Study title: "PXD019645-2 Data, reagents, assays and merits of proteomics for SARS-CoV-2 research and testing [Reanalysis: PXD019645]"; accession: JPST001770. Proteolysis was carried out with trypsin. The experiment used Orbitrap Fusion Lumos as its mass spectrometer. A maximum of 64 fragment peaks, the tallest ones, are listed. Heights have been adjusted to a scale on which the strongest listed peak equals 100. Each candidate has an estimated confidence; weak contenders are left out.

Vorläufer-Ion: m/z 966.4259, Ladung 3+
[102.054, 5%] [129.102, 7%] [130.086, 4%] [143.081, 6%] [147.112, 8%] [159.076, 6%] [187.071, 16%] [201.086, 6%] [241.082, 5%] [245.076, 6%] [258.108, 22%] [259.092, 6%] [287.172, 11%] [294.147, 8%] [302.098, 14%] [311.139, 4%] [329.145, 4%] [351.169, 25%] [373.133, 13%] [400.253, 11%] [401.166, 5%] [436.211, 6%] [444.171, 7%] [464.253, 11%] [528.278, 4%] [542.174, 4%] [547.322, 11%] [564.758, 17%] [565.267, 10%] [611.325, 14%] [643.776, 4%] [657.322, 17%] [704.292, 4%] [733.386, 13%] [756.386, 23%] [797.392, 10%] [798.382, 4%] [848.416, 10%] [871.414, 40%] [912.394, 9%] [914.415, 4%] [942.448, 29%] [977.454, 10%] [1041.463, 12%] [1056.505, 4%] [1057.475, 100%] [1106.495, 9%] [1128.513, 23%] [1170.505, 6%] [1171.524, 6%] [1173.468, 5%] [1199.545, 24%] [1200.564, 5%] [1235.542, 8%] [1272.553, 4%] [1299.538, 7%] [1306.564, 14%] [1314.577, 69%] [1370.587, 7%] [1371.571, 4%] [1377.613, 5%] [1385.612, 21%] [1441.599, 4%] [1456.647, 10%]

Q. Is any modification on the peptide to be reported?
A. Yes, this peptide carries oxidation on M26.

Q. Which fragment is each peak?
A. 1057.475 [b9]; 1314.577 [b12]; 871.414 [b7]; 942.448 [b8]; 351.169 [y3]; 1199.545 [b11]; 756.386 [b6]; 1128.513 [b10]; 258.108 [int(ADA)]; 1385.612 [b13]; 657.322 [b5]; 564.758 [b10²⁺]; 187.071 [int(DA)]; 302.098 [int(DAD)]; 611.325 [y5]; 733.386 [y7-CH4SO]; 373.133 [int(DADA)]; 1041.463 [y9]; 464.253 [y4]; 400.253 [y4-CH4SO]; 287.172 [y3-CH4SO]; 547.322 [y5-CH4SO]; 797.392 [y7]; 848.416 [y8-CH4SO]; 977.454 [y9-CH4SO]; 1456.647 [b14]; 912.394 [y18-NH3²⁺]; 1106.495 [y10-CH4SO]; 147.112 [y1]; 1235.542 [y11-CH4SO]; 294.147 [y2]; 1370.587 [y12]; 129.102 [y1-H2O]; 1299.538 [y11]; 245.076 [int(ED)]; 259.092 [int(EE)]; 143.081 [int(AA)]; 159.076 [int(DA-CO)]; 436.211 [b7²⁺]; 201.086 [int(AE)]; 1170.505 [y10]; 1377.613 [y13-CH4SO]; 241.082 [int(EE-H2O)]; 102.054 [imm(E)]; 401.166 [int(VDAD)]; 528.278 [b4]; 1441.599 [y13]; 329.145 [int(ADAA)]; 130.086 [y1-NH3]

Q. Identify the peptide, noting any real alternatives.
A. LREEEVDADAADAAAAEEEDGEFLGM(+15.99)K
Probability: 0.99

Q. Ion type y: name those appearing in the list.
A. y1, y2, y3, y4, y5, y7, y9, y10, y11, y12 and y13.